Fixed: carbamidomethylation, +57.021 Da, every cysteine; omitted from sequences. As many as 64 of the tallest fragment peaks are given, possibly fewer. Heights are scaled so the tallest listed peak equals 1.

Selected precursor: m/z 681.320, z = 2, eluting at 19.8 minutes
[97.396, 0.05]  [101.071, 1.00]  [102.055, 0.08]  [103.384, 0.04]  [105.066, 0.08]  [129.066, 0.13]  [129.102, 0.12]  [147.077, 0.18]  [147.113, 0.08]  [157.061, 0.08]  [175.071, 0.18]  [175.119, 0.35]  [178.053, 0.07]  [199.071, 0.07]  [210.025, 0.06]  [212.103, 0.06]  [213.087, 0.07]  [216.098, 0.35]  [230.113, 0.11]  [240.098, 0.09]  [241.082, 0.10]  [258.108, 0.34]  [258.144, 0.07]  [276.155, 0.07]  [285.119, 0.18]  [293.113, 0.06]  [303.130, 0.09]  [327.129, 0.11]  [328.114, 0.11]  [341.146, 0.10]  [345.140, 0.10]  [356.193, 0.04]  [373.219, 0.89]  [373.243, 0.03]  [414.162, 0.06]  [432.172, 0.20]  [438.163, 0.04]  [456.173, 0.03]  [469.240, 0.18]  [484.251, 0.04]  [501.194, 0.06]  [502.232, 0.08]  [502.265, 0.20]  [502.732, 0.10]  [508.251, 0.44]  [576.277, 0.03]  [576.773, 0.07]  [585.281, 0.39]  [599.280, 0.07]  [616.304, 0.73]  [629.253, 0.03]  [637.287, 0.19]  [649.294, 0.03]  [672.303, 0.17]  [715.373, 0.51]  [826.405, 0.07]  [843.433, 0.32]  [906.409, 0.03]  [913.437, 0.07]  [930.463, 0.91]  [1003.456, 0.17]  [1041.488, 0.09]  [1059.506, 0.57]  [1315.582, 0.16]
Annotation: 175.119 [y_1] | 373.219 [y_3] | 502.265 [y_4] | 616.304 [y_5] | 715.373 [y_6] | 843.433 [y_7] | 930.463 [y_8] | 1059.506 [y_9] | 175.071 [b_2] | 303.130 [b_3] | 432.172 [b_4] | 356.193 [y_3-NH3] | 484.251 [y_4-H2O] | 599.280 [y_5-NH3] | 826.405 [y_7-NH3] | 913.437 [y_8-NH3] | 1041.488 [y_9-H2O] | 585.281 [y_10-H2O++] | 157.061 [b_2-H2O] | 285.119 [b_3-H2O] | 414.162 [b_4-H2O] | 501.194 [b_5-H2O] | 629.253 [b_6-H2O] | 147.077 [a_2] | 216.098 [SQ internal] | 230.113 [QE-CO internal] | 240.098 [QE-H2O internal] | 258.108 [QE internal] | 327.129 [SQE-H2O internal] | 341.146 [NEP internal] | 345.140 [SQE internal] | 101.071 [imm(Q)] | 102.055 [imm(E)]
Proposed sequence: SSQESQVNEPTR
Assignment confidence: 99%
Mods: none
Monoisotopic mass: 1360.6219 Da
Intensity explained: 74%
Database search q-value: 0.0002
Neutral mass: 1360.625 Da
Residues the ladder does not order: P10-T11

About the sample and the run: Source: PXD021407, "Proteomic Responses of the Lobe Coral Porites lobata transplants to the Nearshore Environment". Material from Porites lobata was analysed. Sample conditions: material: coral fragment; extract: host S9 post-mitochondrial protein fraction, tryptic digest. The proteins underwent trypsin digestion. Acquisition details: instrument Q Exactive, fragmentation HCD.